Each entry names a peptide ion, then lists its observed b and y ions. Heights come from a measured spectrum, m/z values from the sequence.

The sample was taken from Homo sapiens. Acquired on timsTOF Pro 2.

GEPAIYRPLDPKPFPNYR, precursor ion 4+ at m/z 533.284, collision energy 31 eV
338.182	56	y2
397.203	35	y6(2+)
452.225	35	y3
461.251	64	y7(2+)
499.277	48	b9(2+)
509.777	68	y8(2+)
549.278	100	y4
567.291	23	y9(2+)
696.346	42	y5
787.410	18	b7
793.399	86	y6
831.941	30	y13(2+)
921.494	17	y7
924.002	36	y15(2+)
1018.547	30	y8

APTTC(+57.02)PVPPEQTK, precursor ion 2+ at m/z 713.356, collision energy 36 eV
531.223	36	b5
602.314	77	y5
628.276	89	b6
699.367	71	y6
727.344	100	b7
895.488	44	y8

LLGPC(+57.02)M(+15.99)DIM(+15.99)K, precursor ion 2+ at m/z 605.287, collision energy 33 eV
227.175	59	b2
284.197	58	b3
294.148	70	y2
407.232	69	y3
522.259	46	y4
541.280	100	b5
669.295	79	y5
803.343	52	b7
829.325	55	y6
926.378	63	y7
983.399	67	y8

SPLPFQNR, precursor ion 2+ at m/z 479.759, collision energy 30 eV
417.220	55	y3
564.289	79	y4
661.342	100	y5
670.356	35	b6
774.426	39	y6
871.478	13	y7